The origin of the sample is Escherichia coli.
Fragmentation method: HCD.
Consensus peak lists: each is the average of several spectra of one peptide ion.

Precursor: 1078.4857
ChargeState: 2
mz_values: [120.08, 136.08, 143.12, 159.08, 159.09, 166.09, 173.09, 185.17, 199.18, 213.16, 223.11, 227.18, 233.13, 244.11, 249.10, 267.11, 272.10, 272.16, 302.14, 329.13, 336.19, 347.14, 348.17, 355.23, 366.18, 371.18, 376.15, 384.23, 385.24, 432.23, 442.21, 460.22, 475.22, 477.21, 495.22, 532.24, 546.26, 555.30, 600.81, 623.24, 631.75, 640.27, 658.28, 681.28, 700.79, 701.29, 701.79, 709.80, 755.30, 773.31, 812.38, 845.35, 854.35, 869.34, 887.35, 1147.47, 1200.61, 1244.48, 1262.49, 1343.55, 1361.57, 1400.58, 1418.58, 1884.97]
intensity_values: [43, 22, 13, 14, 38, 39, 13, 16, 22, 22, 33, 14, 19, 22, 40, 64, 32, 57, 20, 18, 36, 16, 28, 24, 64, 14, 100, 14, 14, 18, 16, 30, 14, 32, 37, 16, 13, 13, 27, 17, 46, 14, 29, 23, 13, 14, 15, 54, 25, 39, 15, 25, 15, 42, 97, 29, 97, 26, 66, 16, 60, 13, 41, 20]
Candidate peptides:
#1 EHVEYDNPYDVGMTGLIGF | 99%
Explained intensity: 73%
Backbone bonds with an ion: 14 of 18
Organism: Escherichia coli
Residues the ladder does not order: E1-H2, P8-Y9, M13-G15
Fragment assignments: 376.15 internal PYD; 887.35 b7+; 1262.49 b10+; 267.11 b2+; 366.18 b3+; 1361.57 b11+; 272.16 internal TGL; 709.80 b12++; 631.75 b10++; 120.08 Imm-F; 869.34 b7-H2O+; 1418.58 b12+; 249.10 b2-H2O+; 773.31 b6+; 166.09 y1+; 495.22 b4+; 336.19 y3+; 223.11 y2+; 477.21 b4-H2O+; 658.28 b5+; 1147.47 b9+; 348.17 b3-H2O+; 1244.48 b10-H2O+; 755.30 b6-H2O+; 845.35 b15-H2O++; 681.28 b11++; 136.08 Imm-Y; 199.18 internal LI-CO; 623.24 b10-NH3++; 347.14 internal GMTG; 1343.55 b11-H2O+; 532.24 internal PYDVG; 854.35 b15++; 701.79 b12-NH3++ 13C; 640.27 b5-H2O+; 385.24 internal TGLI; 159.08 internal TG; 475.22 internal PYDV; 701.29 b12-NH3++; 227.18 internal LI; 1400.58 b12-H2O+; 700.79 b12-H2O++